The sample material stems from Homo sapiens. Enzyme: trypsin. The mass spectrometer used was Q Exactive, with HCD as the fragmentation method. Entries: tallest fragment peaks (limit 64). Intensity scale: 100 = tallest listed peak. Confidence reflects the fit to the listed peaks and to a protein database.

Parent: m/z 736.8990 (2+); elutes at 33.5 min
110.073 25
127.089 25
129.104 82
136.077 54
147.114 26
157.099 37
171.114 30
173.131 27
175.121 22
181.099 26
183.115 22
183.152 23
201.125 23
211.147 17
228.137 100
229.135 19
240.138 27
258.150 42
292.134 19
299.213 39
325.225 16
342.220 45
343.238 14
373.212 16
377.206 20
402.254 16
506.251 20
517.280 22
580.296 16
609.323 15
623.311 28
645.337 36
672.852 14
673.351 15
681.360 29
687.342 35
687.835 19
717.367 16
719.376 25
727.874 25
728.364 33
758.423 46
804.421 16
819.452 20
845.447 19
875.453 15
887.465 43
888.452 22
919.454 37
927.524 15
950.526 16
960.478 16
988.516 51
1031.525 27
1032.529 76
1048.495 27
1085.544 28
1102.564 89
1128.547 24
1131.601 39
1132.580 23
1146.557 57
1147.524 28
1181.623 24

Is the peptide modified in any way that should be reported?
No, there is none to report.

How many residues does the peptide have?
A total of 13 residues.

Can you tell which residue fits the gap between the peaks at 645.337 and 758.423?
The step is 113.086; leucine or isoleucine (L/I) has residue mass 113.084 and matches it.

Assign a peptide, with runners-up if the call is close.
LGSINTELQDVQR, near certain, 99%

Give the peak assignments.
1102.564 -> y9; 988.516 -> y8; 758.423 -> y6; 887.465 -> y7; 258.150 -> b3; 645.337 -> y5; 171.114 -> b2; 1085.544 -> y9-NH3; 240.138 -> b3-H2O; 175.121 -> y1; 517.280 -> y4; 402.254 -> y3

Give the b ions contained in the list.
b2 and b3.

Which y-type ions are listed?
y1, y3, y4, y5, y6, y7, y8 and y9.